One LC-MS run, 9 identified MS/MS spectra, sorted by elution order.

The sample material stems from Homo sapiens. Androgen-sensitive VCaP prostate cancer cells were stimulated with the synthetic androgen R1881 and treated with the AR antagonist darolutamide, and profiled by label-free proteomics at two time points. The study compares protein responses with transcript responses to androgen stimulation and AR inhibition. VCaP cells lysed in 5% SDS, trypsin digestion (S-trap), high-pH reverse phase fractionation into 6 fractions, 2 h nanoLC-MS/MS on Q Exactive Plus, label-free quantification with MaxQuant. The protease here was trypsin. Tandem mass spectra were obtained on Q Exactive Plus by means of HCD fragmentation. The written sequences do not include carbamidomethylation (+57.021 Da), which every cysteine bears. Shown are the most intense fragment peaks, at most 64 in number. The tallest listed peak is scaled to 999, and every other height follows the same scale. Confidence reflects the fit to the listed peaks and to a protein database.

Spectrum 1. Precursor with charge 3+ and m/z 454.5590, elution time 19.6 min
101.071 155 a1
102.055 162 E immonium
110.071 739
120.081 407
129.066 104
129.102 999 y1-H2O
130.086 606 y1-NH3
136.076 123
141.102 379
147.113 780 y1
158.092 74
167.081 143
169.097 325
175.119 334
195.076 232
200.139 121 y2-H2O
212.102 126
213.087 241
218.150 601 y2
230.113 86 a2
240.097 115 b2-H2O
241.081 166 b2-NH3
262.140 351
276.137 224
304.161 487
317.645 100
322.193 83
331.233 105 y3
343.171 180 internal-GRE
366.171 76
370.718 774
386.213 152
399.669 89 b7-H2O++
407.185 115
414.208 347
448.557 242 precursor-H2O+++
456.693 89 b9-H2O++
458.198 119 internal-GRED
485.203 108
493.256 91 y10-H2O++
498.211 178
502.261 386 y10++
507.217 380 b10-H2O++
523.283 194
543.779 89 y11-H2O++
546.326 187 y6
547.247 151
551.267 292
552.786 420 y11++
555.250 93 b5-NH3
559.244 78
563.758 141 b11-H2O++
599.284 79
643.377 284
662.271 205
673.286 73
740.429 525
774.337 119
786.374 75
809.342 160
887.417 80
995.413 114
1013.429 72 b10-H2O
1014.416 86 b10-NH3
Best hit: QETGREDGGTLAK
Probability: 99%

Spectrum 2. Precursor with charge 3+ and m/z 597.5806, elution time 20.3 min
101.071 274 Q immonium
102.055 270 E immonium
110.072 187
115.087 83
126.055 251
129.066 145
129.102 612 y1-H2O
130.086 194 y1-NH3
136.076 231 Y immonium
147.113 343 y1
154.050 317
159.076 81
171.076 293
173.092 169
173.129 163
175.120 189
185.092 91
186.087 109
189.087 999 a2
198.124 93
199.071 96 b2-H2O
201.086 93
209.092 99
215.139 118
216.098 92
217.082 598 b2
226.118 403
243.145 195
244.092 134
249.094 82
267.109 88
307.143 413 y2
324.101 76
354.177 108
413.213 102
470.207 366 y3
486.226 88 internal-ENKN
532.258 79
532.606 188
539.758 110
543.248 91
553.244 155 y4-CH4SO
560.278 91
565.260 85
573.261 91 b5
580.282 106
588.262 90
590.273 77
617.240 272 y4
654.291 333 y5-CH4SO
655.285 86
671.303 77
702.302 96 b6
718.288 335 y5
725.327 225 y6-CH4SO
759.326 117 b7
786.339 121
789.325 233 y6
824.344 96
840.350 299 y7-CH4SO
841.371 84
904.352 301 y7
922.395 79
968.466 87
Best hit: SENKNEGQDATM(+15.99)YCK
Probability: 99%

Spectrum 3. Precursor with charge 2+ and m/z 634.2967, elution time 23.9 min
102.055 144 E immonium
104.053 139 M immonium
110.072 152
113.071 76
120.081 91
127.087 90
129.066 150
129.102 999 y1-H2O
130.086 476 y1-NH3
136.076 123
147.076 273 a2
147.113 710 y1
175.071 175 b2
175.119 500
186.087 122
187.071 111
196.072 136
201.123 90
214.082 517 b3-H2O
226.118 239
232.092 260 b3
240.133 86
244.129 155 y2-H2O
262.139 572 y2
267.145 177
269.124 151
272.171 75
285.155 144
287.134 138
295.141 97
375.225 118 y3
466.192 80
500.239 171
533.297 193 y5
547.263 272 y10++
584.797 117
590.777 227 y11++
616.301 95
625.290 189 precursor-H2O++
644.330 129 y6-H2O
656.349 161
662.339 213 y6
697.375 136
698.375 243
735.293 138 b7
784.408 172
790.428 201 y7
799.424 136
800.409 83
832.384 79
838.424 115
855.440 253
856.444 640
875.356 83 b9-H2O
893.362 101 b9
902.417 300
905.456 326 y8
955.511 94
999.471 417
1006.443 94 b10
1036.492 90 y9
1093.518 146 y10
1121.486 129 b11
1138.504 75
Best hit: SSGMDKESALDK
Probability: 99%

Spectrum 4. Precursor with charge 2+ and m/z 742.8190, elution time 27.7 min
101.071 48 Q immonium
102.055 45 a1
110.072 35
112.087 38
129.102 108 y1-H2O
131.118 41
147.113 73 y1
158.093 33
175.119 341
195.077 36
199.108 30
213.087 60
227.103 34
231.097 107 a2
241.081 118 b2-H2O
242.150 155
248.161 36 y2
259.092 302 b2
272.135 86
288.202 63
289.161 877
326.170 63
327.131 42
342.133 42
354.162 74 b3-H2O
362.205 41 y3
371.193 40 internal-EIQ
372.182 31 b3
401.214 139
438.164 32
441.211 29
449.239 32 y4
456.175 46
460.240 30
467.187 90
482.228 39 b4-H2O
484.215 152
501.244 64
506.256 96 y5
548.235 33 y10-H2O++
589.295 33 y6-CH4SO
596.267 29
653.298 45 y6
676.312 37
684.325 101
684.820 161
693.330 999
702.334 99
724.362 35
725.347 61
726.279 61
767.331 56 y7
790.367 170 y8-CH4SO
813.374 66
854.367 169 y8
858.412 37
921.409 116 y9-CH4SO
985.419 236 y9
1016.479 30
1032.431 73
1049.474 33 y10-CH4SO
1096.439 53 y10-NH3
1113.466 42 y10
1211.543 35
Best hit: EEIQMSNM(+15.99)GSNTK
Probability: 99%

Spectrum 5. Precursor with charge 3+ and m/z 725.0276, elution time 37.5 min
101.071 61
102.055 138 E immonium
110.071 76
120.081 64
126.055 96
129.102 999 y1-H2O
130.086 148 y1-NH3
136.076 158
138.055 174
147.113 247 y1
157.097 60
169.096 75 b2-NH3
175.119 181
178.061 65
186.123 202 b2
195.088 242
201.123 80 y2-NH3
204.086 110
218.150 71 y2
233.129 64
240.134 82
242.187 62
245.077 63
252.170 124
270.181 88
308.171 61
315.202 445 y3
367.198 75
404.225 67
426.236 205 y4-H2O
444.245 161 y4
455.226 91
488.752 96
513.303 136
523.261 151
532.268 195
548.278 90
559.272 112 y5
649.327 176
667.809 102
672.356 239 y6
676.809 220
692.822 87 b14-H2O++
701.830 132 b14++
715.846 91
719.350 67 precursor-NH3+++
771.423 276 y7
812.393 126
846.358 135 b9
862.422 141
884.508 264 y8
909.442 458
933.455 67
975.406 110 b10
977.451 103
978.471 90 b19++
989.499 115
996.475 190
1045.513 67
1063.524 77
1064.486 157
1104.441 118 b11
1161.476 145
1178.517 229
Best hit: KGNAEGSSDEEGKLVIDEPAK
Probability: 99%

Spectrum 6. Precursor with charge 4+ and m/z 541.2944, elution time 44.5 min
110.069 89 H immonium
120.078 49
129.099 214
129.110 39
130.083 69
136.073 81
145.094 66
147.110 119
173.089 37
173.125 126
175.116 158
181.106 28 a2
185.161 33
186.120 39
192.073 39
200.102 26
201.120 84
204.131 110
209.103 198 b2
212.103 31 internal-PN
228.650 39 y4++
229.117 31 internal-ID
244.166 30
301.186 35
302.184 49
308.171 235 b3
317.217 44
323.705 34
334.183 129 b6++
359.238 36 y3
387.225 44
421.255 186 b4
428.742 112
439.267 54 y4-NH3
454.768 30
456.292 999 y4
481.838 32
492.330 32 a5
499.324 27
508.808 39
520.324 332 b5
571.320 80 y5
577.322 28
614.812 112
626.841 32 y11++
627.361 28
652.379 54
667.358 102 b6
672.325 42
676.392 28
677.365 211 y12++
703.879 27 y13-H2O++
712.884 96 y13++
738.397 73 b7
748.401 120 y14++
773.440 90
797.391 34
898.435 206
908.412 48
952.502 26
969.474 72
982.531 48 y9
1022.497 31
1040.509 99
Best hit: AHVIVM(+15.99)AATNRPNSIDPALR
Probability: 99%

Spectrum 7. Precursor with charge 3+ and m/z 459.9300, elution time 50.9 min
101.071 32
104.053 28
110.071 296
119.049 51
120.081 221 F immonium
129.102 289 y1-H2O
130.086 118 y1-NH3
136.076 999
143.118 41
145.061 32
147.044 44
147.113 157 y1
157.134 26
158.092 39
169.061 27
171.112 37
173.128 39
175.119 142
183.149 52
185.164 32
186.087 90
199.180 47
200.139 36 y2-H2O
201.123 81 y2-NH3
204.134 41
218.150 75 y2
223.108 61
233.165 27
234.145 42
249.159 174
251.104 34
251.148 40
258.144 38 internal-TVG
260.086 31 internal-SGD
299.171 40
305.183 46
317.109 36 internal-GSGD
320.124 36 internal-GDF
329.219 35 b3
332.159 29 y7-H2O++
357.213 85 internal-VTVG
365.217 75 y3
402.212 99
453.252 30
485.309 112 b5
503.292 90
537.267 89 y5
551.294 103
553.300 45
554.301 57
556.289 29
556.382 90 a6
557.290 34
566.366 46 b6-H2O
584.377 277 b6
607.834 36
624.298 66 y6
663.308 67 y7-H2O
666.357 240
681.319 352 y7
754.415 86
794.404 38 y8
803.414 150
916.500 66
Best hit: KVTVGVIGSGDFAK
Probability: 99%

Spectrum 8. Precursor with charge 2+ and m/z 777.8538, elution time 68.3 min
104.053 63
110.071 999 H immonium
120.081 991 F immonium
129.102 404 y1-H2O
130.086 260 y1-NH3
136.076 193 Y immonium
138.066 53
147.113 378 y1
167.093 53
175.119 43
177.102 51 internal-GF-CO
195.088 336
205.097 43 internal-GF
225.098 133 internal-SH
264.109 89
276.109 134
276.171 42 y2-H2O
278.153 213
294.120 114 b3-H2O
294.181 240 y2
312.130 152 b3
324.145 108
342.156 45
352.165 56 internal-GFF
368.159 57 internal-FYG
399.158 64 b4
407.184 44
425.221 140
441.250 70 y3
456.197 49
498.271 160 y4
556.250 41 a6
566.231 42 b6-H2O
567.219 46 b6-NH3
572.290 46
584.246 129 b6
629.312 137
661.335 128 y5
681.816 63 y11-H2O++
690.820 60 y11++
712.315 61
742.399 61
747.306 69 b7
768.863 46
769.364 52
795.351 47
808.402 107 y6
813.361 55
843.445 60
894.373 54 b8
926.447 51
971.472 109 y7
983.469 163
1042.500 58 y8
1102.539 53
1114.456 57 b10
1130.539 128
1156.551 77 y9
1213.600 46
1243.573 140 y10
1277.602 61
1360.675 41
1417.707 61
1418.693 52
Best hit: SSHSNAYFYGFFK
Probability: 99%
Probable second peptide in the scan: HGFNQQTLGFFMK, 2+, precursor 777.89. Ions: b2 195.088, y2 278.153, b3 342.156, y3 425.221, b4 456.197, y4 572.290, y5 629.312, b6 712.315, y6 742.399, b7 813.361, y7 843.445, b8 926.447, b9 983.469, b10 1130.539, y10 1213.600, b11 1277.602, y11 1360.675

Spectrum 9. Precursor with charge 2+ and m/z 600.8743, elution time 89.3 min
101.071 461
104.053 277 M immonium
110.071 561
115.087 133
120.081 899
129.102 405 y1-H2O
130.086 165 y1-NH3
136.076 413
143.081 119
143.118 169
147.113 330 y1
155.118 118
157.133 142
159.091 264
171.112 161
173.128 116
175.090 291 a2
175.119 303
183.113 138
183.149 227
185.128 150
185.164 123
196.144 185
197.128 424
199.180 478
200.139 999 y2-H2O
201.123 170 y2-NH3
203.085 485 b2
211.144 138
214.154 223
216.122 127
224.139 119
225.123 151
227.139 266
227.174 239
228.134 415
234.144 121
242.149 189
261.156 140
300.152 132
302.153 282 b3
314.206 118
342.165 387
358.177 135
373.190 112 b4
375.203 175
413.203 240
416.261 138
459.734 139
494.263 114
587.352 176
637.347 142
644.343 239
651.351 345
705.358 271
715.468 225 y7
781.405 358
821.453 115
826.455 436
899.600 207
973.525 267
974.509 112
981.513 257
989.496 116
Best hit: MAVAIISILAAK
Probability: 90%